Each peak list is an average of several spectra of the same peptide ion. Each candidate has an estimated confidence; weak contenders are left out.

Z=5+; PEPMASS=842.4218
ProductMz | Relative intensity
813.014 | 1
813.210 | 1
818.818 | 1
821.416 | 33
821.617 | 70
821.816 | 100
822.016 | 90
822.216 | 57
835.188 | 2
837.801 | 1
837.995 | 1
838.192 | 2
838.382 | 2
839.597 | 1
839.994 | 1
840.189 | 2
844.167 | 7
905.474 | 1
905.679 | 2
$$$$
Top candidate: SC[Carbamidomethyl]DKTHTC[Carbamidomethyl]PPC[Carbamidomethyl]PAPELLGGPSVFLFPPKPKDTLM[Carbamidomethyl]ISR
Estimated confidence: 50%
Other candidates: SC[Carbamidomethyl]DKTH[Carbamidomethyl]TC[Carbamidomethyl]PPC[Carbamidomethyl]PAPELLGGPSVFLFPPKPKDTLMISR (prob. 5%)
The fragments leave the site open.
Fragment ions for the leading candidate: none

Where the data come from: These are HCD spectra.